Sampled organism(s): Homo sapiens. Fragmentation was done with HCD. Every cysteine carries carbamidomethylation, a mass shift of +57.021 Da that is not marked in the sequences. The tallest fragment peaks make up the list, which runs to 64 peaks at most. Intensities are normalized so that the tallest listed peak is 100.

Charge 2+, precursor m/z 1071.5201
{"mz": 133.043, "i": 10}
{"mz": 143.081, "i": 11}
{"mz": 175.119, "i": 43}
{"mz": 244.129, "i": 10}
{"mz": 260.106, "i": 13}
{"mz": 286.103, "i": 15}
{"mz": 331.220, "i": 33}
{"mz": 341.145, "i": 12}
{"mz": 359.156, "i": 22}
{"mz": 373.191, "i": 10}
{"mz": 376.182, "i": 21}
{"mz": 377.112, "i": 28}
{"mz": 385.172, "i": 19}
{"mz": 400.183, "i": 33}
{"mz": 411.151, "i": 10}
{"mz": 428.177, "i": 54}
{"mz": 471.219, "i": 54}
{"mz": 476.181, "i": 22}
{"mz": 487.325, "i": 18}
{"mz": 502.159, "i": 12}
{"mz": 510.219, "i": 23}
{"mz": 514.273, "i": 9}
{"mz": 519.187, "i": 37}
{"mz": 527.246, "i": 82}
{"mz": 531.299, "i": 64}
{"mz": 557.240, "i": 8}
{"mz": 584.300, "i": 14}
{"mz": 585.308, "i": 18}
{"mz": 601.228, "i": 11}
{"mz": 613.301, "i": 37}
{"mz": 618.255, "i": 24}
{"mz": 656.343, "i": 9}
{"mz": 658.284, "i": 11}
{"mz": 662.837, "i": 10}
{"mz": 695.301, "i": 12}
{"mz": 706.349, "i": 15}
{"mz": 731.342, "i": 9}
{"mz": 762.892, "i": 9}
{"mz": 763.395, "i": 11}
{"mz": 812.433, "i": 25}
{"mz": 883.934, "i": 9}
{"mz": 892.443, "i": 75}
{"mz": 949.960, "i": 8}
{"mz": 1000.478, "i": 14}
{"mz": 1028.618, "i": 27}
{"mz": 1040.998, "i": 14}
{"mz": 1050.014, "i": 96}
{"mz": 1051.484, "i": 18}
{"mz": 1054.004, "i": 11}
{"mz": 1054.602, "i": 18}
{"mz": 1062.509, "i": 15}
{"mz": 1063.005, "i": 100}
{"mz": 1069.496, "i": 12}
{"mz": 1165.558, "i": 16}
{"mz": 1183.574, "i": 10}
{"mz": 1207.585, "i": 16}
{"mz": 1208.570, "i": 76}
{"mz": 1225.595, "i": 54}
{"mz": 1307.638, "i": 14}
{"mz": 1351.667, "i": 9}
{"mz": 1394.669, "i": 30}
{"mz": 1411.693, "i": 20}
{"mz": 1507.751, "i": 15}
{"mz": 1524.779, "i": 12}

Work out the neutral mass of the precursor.
That works out to 2141.026 Da: (m/z − 1.00728) × 2.

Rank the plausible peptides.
{"[Carbamyl]-VTDCVISVPSFFTDAERR": "confident"}

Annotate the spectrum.
- 175.12: y1
- 331.22: y2
- 531.30: y4
- 1225.60: y10
- 613.30: y10 2+
- 662.84: y11 2+
- 1411.69: y12
- 706.35: y12 2+
- 1524.78: y13
- 762.89: y13 2+
- 812.43: y14 2+
- 892.44: y15 2+
- 949.96: y16 2+
- 1000.48: y17 2+
- 143.08: b1
- 244.13: b2
- 359.16: b3
- 519.19: b4
- 618.26: b5
- 731.34: b6
- 514.27: y4-NH3
- 1207.59: y10-H2O
- 1208.57: y10-NH3
- 1307.64: y11-NH3
- 1394.67: y12-NH3
- 1507.75: y13-NH3
- 883.93: y15-NH3 2+
- 341.15: b3-H2O
- 1062.51: prec-H2O 2+
- 1063.01: prec-NH3 2+
- 260.11: internal CV
- 373.19: internal CVI
- 377.11: internal TDC
- 476.18: internal TDCV
- 695.30: internal PSFFTD
- 133.04: immonium C(cam)
- 763.40: y13 2+ isotope

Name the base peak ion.
The peak at m/z 1063.005 is assigned to prec-NH3 2+, which represents the whole peptide after loss of ammonia.

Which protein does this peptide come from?
Heat shock protein 105 kDa (HSPH1, Q92598), residues 137 to 154.

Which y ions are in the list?
y1, y2, y4, y10, y11, y12, y13, y14, y15, y16 and y17.

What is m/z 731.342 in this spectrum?
For m/z 731.342, the assignment is b6: the first 6 residues (VTDCVI), charge 1+.